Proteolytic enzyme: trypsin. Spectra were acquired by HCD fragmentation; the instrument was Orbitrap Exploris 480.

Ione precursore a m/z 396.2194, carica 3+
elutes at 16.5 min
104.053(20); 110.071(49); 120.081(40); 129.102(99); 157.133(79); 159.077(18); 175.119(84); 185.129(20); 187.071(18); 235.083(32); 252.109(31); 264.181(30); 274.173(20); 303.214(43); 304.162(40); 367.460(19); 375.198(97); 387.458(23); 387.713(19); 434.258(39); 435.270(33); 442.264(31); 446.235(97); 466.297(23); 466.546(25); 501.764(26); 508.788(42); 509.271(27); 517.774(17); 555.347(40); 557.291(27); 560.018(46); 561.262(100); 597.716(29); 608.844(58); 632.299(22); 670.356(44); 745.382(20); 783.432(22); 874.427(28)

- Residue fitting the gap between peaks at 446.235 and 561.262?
  Gap of 115.027 observed, consistent with residue mass 115.027 for aspartate (D).

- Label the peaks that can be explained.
  y1 +R at 175.119; y2 +E at 304.162; y3 +A at 375.198; y4 +A at 446.235; y5 +D at 561.262; y6 +A at 632.299; y7 +L at 745.382; y8 +E at 874.427; y9++ +K at 501.764; b2 +AL at 185.129; b4 +KE at 442.264; b5 +L at 555.347; a2 at 157.133; int AD-CO at 159.077; int AD at 187.071

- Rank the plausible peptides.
  ALKELADAAER
Probability correct: 0.99

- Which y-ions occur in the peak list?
  y1, y2, y3, y4, y5, y6, y7, y8 and y9.

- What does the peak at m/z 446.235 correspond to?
  That's y4 at m/z 446.235, in other words the last 4 residues (AAER), charge 1+.

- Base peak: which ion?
  m/z 561.262 is labelled y5, which refers to the last 5 residues (DAAER), charge 1+.

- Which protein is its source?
  Phosphate transporter (Amuc_1634, B2UM10), residues 574 to 584.